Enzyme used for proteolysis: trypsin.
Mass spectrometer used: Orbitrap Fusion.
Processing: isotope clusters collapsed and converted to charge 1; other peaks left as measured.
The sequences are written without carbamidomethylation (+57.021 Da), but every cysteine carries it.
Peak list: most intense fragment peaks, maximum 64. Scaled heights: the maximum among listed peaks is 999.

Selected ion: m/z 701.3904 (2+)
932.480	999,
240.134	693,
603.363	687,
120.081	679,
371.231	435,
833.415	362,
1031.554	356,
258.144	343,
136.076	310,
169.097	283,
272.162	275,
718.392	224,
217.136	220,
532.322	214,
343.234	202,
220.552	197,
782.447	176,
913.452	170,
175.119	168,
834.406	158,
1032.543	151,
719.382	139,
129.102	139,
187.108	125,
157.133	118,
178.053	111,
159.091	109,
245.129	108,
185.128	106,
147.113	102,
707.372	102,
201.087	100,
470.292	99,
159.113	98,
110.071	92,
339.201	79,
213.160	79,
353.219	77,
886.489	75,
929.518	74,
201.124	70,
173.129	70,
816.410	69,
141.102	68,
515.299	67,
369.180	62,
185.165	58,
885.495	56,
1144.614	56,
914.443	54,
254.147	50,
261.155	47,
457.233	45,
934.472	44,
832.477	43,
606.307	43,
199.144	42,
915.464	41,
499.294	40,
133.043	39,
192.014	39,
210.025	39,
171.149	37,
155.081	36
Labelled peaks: 932.480: y8, 240.134: b3-H2O, 603.363: y5, 120.081: imm F, 371.231: b4, 833.415: y7, 1031.554: y9, 258.144: b3, 169.097: b2-H2O, 272.162: int. SAL, 718.392: y6, 532.322: y4, 343.234: a4, 175.119: y1, 187.108: b2, 157.133: int. AL-CO, 245.129: int. PF, 185.128: int. AL, 470.292: b5, 159.113: a2, 213.160: int. LV, 353.219: b4-H2O, 515.299: y4-NH3, 185.165: int. LV-CO, 1144.614: y10, 254.147: int. SAL-H2O, 199.144: int. VV, 915.464: y8-NH3, 171.149: int. VV-CO
Plausible peptides:
  VSALVVDDAPFIR: 0.99
Monoisotopic mass: 1400.7664 Da
Intensity explained: 68%
Cleavages seen: 9 of 12
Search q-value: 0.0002